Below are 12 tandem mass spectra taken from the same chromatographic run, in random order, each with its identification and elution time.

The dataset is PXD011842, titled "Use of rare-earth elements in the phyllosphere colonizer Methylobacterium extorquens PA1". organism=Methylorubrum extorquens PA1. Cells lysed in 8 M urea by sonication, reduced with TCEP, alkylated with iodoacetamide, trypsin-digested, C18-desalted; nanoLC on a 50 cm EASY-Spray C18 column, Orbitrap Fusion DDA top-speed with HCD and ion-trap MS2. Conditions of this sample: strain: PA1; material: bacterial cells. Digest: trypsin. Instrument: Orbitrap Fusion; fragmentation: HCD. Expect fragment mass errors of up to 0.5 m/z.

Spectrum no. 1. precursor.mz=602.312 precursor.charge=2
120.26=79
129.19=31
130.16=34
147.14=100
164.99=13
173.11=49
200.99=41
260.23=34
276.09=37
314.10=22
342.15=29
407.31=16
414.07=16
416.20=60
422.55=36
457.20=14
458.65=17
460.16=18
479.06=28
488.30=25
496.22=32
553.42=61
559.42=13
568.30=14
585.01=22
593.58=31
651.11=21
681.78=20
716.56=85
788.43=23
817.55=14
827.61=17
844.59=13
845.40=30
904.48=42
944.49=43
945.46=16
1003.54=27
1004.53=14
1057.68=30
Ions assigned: 120.26 imm. F, 129.19 y1-18, 130.16 y1-17, 147.14 y1, 260.23 y2, 342.15 b3-18, 416.20 y4, 488.30 b4, 496.22 y8^2+, 553.42 y5, 593.58 precursor-18^2+, 716.56 y6, 788.43 b6, 844.59 y7, 845.40 b7, 944.49 b8, 945.46 b8 M+1, 1057.68 b9
ID: (pyro)-QTFQYHGVIK (confidence 99%)
Eluted at 49.6 min

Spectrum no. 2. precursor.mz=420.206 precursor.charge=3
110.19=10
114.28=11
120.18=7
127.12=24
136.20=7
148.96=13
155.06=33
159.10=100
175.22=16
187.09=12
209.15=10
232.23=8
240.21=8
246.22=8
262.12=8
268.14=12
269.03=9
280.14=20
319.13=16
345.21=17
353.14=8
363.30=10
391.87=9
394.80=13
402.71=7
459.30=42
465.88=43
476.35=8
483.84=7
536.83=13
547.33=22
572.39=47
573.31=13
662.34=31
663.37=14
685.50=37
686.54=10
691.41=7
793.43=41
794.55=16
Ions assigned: 110.19 imm. H, 159.10 a2, 175.22 y1, 187.09 b2, 232.23 y2, 240.21 b3-18, 345.21 y3-18, 363.30 y3, 459.30 y4-17, 465.88 y8^2+, 476.35 y4, 536.83 y10^2+, 547.33 y5, 662.34 y6, 663.37 y6 M+1, 793.43 y7, 794.55 y7 M+1
ID: SVAAHMDALMGR (confidence 99%)
Eluted at 41.3 min

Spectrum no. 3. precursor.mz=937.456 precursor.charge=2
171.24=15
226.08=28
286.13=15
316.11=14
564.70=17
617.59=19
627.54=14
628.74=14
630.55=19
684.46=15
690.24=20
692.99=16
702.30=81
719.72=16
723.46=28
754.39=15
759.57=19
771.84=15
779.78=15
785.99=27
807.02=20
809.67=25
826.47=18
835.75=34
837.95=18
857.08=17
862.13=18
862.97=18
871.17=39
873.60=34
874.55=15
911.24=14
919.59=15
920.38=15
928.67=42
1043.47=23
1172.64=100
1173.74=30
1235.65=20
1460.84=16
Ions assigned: 171.24 b2, 286.13 b3, 316.11 y3-17, 684.46 y7-18, 702.30 y7, 785.99 y15-18^2+, 835.75 b16^2+, 871.17 b17^2+, 873.60 b8, 874.55 b8 M+1, 928.67 precursor-18^2+, 1043.47 b10, 1172.64 b11, 1173.74 b11 M+1, 1235.65 y12, 1460.84 y14
ID: GLDQPKPHGLETNGPQAD (confidence 99%)
Eluted at 31.9 min

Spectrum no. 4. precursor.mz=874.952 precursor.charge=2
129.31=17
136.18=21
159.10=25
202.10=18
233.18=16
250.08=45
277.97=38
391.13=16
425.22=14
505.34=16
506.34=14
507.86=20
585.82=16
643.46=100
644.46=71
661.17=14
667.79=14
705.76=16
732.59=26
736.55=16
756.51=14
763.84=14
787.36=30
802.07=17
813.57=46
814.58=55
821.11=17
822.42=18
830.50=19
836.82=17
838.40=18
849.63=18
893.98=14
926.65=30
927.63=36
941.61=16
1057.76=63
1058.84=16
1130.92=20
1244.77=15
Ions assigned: 136.18 imm. Y, 159.10 imm. W, 250.08 a2, 277.97 b2, 391.13 b3, 643.46 y5, 736.55 y12^2+, 756.51 y6, 813.57 y7, 926.65 y8, 1057.76 y9, 1058.84 y9 M+1
ID: NYLDWMLGIPWGKR (confidence 99%)
Eluted at 98.2 min

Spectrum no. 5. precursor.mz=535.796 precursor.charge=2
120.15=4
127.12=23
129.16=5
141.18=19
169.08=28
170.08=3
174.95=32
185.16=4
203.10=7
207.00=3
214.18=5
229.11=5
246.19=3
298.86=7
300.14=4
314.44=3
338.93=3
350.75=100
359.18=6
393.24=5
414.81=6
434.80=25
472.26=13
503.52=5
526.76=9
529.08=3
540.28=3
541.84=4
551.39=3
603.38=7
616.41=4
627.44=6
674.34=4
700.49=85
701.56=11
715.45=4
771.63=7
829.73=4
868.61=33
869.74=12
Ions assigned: 174.95 y1 or a2, 185.16 b2-18, 203.10 b2, 229.11 y2-17, 246.19 y2, 300.14 b3, 350.75 y6^2+, 359.18 y3, 434.80 y8^2+, 472.26 y4, 526.76 precursor-18^2+, 603.38 y5, 700.49 y6, 701.56 y6 M+1, 771.63 y7, 868.61 y8, 869.74 y8 M+1
ID: AMPAPMLLAR (confidence 99%)
Eluted at 61.3 min

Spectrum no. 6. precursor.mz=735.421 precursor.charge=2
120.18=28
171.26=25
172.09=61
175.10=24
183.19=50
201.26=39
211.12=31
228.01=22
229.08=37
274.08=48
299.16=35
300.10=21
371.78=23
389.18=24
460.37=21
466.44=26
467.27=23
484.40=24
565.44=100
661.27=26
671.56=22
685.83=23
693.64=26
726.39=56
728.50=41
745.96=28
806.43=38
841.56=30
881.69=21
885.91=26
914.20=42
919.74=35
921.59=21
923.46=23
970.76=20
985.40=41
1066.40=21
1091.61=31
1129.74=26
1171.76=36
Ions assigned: 175.10 y1, 274.08 y2, 299.16 b3, 389.18 y3, 484.40 y4-18 or y9-18^2+, 671.56 y13^2+, 726.39 precursor-18^2+, 728.50 y6, 841.56 y7, 985.40 y9, 1171.76 y11
ID: QGLADGSLLLIDVR (confidence 99%)
Eluted at 86.9 min

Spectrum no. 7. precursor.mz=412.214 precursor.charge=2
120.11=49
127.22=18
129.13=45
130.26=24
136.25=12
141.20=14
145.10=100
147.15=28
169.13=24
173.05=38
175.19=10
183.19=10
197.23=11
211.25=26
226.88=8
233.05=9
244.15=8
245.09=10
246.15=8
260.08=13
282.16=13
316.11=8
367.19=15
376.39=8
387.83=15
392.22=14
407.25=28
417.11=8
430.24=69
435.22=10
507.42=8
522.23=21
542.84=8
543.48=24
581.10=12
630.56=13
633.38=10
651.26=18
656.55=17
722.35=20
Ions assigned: 120.11 imm. F, 129.13 y1-18, 145.10 a2, 147.15 y1, 173.05 b2, 260.08 y2, 407.25 y3, 417.11 b4, 522.23 y4, 651.26 y5, 722.35 y6
ID: TAEDFLK (confidence 99%)
Eluted at 37.3 min

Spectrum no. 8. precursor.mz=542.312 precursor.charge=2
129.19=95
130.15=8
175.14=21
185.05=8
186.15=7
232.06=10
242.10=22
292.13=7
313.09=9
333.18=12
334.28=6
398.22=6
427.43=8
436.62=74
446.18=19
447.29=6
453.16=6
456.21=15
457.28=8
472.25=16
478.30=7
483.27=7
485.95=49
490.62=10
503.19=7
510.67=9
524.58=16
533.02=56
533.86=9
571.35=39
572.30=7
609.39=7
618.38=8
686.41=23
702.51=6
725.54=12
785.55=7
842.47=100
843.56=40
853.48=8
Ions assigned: 175.14 y1, 242.10 b2, 398.22 b4, 472.25 y4, 485.95 y9^2+, 533.02 precursor-18^2+, 571.35 y5, 572.30 y5 M+1, 686.41 y6, 785.55 y7, 842.47 y8, 843.56 y8 M+1
ID: LKGVDVPAER (confidence 99%)
Eluted at 25.5 min

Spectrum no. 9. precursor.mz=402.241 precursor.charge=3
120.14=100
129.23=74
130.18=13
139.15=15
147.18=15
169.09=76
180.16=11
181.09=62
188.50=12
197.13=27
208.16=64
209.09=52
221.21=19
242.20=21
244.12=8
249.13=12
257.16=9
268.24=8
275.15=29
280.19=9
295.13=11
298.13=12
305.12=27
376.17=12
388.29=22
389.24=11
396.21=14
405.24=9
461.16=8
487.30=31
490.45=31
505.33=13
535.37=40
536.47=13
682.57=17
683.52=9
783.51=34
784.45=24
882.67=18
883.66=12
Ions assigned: 120.14 imm. F, 129.23 y1-18, 147.18 y1, 208.16 b2-18, 257.16 y2-18, 268.24 y4^2+, 275.15 y2, 295.13 a3 or y7^3+, 305.12 b3-18, 388.29 y3, 405.24 b4-17, 490.45 y8^2+, 505.33 b5-18, 535.37 y4, 536.47 y4 M+1, 682.57 y5, 683.52 y5 M+1, 783.51 y6, 882.67 y7, 883.66 y7 M+1
ID: QPPVTFFLKK (confidence 99%)
Eluted at 51.1 min

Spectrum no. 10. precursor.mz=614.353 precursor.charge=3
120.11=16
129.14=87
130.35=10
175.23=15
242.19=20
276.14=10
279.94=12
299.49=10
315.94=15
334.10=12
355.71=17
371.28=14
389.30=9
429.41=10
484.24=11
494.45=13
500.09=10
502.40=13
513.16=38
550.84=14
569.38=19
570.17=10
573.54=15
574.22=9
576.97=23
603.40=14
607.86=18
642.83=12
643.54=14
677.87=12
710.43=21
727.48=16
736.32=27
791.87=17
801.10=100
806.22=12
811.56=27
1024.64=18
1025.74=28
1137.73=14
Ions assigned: 120.11 imm. F, 175.23 y1, 242.19 b2, 276.14 y2, 355.71 y6^2+, 371.28 b3, 389.30 y3, 484.24 y9^2+, 502.40 y4, 513.16 y10^2+, 569.38 y11^2+, 573.54 y5, 576.97 y15^3+, 642.83 y12^2+, 710.43 y6, 736.32 y13^2+, 811.56 y7, 1024.64 y10, 1137.73 y11
ID: LKEWFLGGVTHALLTR (confidence 99%)
Eluted at 72.6 min

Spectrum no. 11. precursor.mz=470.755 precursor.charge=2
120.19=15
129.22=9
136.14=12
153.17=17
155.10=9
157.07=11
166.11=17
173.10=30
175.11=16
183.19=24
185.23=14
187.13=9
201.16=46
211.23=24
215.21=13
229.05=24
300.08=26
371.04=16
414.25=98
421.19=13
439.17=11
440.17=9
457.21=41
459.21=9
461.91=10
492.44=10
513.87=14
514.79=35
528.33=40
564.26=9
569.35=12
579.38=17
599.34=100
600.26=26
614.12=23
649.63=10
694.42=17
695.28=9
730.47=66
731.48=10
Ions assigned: 157.07 y1-18, 175.11 y1, 183.19 a2, 211.23 b2, 414.25 y8^2+, 457.21 y4, 461.91 precursor-18^2+, 528.33 y5, 599.34 y6, 600.26 y6 M+1, 730.47 y7, 731.48 y7 M+1
ID: LPMAAPNAR (confidence 99%)
Eluted at 30.6 min

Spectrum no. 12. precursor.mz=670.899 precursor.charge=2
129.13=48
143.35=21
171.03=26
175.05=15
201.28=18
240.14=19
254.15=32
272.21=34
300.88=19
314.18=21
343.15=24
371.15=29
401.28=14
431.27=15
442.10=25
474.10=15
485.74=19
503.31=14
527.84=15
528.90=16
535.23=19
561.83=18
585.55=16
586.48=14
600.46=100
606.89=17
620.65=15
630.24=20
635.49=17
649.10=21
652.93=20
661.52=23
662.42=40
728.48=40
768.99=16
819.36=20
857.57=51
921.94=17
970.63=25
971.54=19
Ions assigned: 171.03 b2, 175.05 y1, 254.15 b3-18, 272.21 b3, 300.88 y6^2+, 485.74 y9^2+, 503.31 y5, 600.46 y6, 635.49 y12^2+, 728.48 y7, 857.57 y8, 970.63 y9, 971.54 y9 M+1
ID: AVTVLEKPGLASR (confidence 99%)
Eluted at 36.0 min